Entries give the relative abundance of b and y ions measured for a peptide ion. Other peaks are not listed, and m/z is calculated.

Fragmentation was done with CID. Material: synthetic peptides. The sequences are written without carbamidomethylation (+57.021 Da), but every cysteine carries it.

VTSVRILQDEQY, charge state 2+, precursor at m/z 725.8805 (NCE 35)
635.344: 999 <b(11)^2>
897.552: 559 <b(8)>
769.493: 549 <b(7)>
682.268: 280 <y(5)>
1141.621: 260 <b(10)>
571.314: 200 <b(10)^2>
1012.579: 170 <b(9)>
554.209: 140 <y(4)>
656.409: 130 <b(6)>
543.325: 120 <b(5)>
310.140: 110 <y(2)>
795.352: 90 <y(6)>
908.436: 60 <y(7)>
506.793: 40 <b(9)^2>
625.822: 40 <y(10)^2>
1064.537: 40 <y(8)>
1250.638: 30 <y(10)>
1269.680: 30 <b(11)>
439.182: 20 <y(3)>
676.346: 20 <y(11)^2>
582.306: 10 <y(9)^2>

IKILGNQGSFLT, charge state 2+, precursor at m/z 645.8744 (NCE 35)
1058.599: 999 <b(10)>
586.345: 939 <b(11)^2>
823.394: 578 <y(8)>
468.354: 421 <b(4)>
529.803: 385 <b(10)^2>
824.499: 313 <b(8)>
911.531: 313 <b(9)>
767.477: 301 <b(7)>
1049.563: 277 <y(10)>
355.270: 217 <b(3)>
936.479: 205 <y(9)>
233.150: 144 <y(2)>
1171.683: 144 <b(11)>
525.376: 132 <b(5)>
242.186: 108 <b(2)>
766.373: 108 <y(7)>
524.271: 84 <y(5)>
589.332: 72 <y(11)^2>
384.242: 60 <b(7)^2>
380.218: 48 <y(3)>
652.330: 48 <y(6)>
467.250: 36 <y(4)>
456.269: 24 <b(9)^2>
639.419: 24 <b(6)>
1177.658: 12 <y(11)>

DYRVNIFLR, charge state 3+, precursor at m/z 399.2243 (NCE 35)
435.199: 999 <b(3)>
459.288: 669 <y(7)^2>
381.237: 599 <y(6)^2>
288.203: 470 <y(2)>
648.310: 250 <b(5)>
324.659: 230 <b(5)^2>
548.355: 180 <y(4)>
218.139: 150 <y(3)^2>
274.681: 100 <y(4)^2>
761.394: 90 <b(6)>
279.098: 80 <b(2)>
454.735: 80 <b(7)^2>
534.267: 70 <b(4)>
331.703: 50 <y(5)^2>
662.398: 50 <y(5)>
175.119: 30 <y(1)>
540.819: 30 <y(8)^2>
267.637: 20 <b(4)^2>
511.277: 10 <b(8)^2>

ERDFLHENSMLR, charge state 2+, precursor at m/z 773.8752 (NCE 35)
709.354: 999 <y(11)^2>
1146.572: 310 <y(9)>
620.318: 250 <y(5)>
886.420: 160 <y(7)>
1261.599: 160 <y(10)>
401.178: 150 <b(3)>
927.432: 140 <b(7)>
749.361: 120 <y(6)>
1372.631: 110 <b(11)>
798.389: 80 <b(6)>
506.276: 70 <y(4)>
564.757: 70 <b(9)^2>
661.330: 70 <b(5)>
999.504: 70 <y(8)>
286.151: 50 <b(2)>
548.246: 40 <b(4)>
630.277: 40 <b(10)^2>
686.819: 40 <b(11)^2>
521.241: 30 <b(8)^2>
631.303: 30 <y(10)^2>
1041.475: 30 <b(8)>
1259.547: 30 <b(10)>
419.243: 20 <y(3)>
443.714: 20 <y(7)^2>
573.790: 20 <y(9)^2>
464.220: 10 <b(7)^2>
500.256: 10 <y(8)^2>
1128.507: 10 <b(9)>

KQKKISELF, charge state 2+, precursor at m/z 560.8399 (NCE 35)
478.300: 999 <b(8)^2>
864.519: 130 <y(7)>
992.578: 100 <y(8)>
279.170: 90 <y(2)>
496.792: 90 <y(8)^2>
842.509: 90 <b(7)>
626.435: 80 <b(5)>
736.424: 80 <y(6)>
421.758: 60 <b(7)^2>
608.329: 50 <y(5)>
385.256: 40 <b(3)>
513.351: 40 <b(4)>
257.161: 30 <b(2)>
495.245: 30 <y(4)>
713.467: 30 <b(6)>
955.594: 30 <b(8)>
166.086: 20 <y(1)>

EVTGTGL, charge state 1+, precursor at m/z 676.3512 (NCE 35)
448.240: 999 <y(5)>
488.235: 509 <b(5)>
545.257: 240 <b(6)>
347.193: 130 <y(4)>
290.171: 60 <y(3)>
387.187: 60 <b(4)>
330.166: 40 <b(3)>
547.309: 10 <y(6)>

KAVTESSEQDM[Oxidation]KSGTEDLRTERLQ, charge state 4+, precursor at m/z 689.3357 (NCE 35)
458.272: 999 <y(7)^2>
920.399: 649 <b(17)^2>
876.080: 350 <y(23)^3>
819.378: 290 <y(21)^3>
852.401: 210 <y(22)^3>
560.618: 200 <y(14)^3>
742.682: 120 <y(19)^3>
702.857: 110 <y(12)^2>
703.362: 100 <b(7)>
785.696: 80 <y(20)^3>
659.341: 70 <y(11)^2>
1075.490: 70 <b(10)>
641.646: 60 <y(16)^3>
798.365: 60 <b(15)^2>
832.405: 60 <b(8)>
766.905: 50 <y(13)^2>
515.786: 40 <y(8)^2>
870.089: 40 <b(23)^3>
646.352: 30 <y(5)>
780.360: 30 <b(21)^3>
840.423: 30 <y(14)^2>
529.298: 20 <b(5)>
616.330: 20 <b(6)>
675.814: 20 <b(12)^2>
719.330: 20 <b(13)^2>
737.346: 20 <b(20)^3>
897.936: 20 <y(15)^2>
960.463: 20 <b(9)>
961.965: 20 <y(16)^2>
299.208: 10 <b(3)>
416.262: 10 <y(3)>
598.960: 10 <y(15)^3>
630.831: 10 <y(10)^2>
713.671: 10 <y(18)^3>
862.886: 10 <b(16)^2>
1113.519: 10 <y(19)^2>

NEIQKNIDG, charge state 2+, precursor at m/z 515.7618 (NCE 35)
478.246: 999 <b(8)^2>
787.431: 470 <y(7)>
674.347: 420 <y(6)>
357.177: 400 <b(3)>
840.457: 400 <b(7)>
244.093: 310 <b(2)>
546.288: 170 <y(5)>
191.066: 150 <y(2)>
420.732: 100 <b(7)^2>
485.235: 100 <b(4)>
727.373: 90 <b(6)>
394.219: 40 <y(7)^2>
418.193: 30 <y(4)>
613.330: 30 <b(5)>
304.150: 20 <y(3)>
458.740: 20 <y(8)^2>
364.190: 10 <b(6)^2>

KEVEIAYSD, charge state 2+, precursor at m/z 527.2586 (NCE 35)
833.440: 999 <b(7)>
599.340: 939 <b(5)>
455.177: 579 <y(4)>
221.077: 569 <y(2)>
670.377: 509 <b(6)>
460.740: 390 <b(8)^2>
384.140: 330 <y(3)>
920.472: 230 <b(8)>
357.213: 180 <b(3)>
486.256: 150 <b(4)>
568.261: 140 <y(5)>
697.304: 80 <y(6)>
417.224: 70 <b(7)^2>
258.145: 10 <b(2)>
300.174: 10 <b(5)^2>
796.372: 10 <y(7)>